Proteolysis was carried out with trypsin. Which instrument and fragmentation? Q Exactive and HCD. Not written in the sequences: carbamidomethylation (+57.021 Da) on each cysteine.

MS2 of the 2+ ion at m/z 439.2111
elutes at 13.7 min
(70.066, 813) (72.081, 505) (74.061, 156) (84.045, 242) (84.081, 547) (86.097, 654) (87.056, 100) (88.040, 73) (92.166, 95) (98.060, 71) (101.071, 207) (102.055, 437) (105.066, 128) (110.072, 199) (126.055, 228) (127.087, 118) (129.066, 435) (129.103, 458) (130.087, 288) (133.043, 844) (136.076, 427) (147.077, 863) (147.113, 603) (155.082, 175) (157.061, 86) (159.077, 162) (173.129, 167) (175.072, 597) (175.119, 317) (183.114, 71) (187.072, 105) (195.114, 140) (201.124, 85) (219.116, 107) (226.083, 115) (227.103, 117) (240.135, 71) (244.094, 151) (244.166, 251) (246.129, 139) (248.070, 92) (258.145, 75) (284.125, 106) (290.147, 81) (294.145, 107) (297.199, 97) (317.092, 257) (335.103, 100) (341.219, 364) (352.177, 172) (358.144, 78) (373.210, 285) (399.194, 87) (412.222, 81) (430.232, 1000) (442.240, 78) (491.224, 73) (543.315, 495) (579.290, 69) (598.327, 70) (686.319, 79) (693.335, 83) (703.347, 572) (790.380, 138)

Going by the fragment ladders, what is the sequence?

Precursor m/z 439.2111 at 2+ works out to 876.408 Da neutral mass.

y series from the C-terminal end, starting value H2O + H+ (19.018):
y1 147.113: +128.095 = K
y3 373.210: +226.097 = perhaps E + P (order unknown)
y4 430.232: +57.022 = G
y5 543.315: +113.083 = L/I
y6 703.347: +160.032 = C(+57.02)
y7 790.380: +87.033 = S
Difference between MH+ and the last y ion: 87.03 = S

b-ion ladder, read starting at the N-terminus, from a single proton (1.007):
b2 175.072: +174.065 = a mass that would fit S + S
b3 335.103: +160.031 = C(+57.02)

Putting the steps together: SSCLG[226.097 Da]K. This is not a full sequence. Leu and Ile weigh the same, so both are written L.

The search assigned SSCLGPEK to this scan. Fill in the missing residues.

PE accounts for the 226.097 gap (calc. 226.095).
Peptide mass: 876.401 Da (calculated).

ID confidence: 0.99
What each peak is: 430.232 is y4; 147.077 is a2; 133.043 is imm C(cam); 70.066 is imm P; 86.097 is imm L/I; 147.113 is y1; 175.072 is b2; 703.347 is y6; 84.081 is imm K-17; 543.315 is y5; 129.103 is y1-18; 102.055 is imm E; 130.087 is y1-17; 373.210 is y3; 317.092 is b3-18; 84.045 is imm E-18; 155.082 is GP internal; 352.177 is y6(2+); 790.380 is y7; 127.087 is GP-28 internal; 227.103 is PE internal; 284.125 is GPE internal; 335.103 is b3; 248.070 is SC internal; 157.061 is b2-18; 412.222 is y4-18; 686.319 is y6-17; 258.145 is y2-18